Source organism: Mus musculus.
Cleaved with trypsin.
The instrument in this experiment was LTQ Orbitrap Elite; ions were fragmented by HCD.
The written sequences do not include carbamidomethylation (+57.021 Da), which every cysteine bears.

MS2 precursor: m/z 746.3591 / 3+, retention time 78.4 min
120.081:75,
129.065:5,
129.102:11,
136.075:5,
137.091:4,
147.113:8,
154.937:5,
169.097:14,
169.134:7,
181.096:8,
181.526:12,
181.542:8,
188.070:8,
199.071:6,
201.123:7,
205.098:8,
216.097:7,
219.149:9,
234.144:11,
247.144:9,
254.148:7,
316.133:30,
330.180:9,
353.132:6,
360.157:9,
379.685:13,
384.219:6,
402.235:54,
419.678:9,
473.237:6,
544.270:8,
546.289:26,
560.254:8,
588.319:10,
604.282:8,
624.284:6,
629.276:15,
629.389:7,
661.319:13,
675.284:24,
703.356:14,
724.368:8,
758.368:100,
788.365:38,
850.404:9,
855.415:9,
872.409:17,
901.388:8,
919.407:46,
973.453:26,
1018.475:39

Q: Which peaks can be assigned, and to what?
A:
ion	m/z
y1 +K	147.113
y2 +S	234.144
y4 +PA	402.235
y6 +GS	546.289
y7 +D	661.319
y8 +P	758.368
y8^2+	379.685
y9 +N	872.409
y10 +T	973.453
b2 +PA	169.097
b3 +M[Oxidation]	316.133
b5 +PF	560.254
b6 +D	675.284
b7 +L	788.365
b8 +M	919.407
b9 +V	1018.475
y1-H2O	129.102
b7-CH4SO	724.368
b8-H2O	901.388
internal-VT	201.123
internal-TN	216.097
internal-VF-CO	219.149
internal-VF	247.144
internal-PFD	360.157
internal-PFDL	473.237
internal-PFDLM	604.282
immonium F	120.081

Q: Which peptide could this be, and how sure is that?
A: PAM[Oxidation]PFDLMVFVTNPDGSPASK - 90%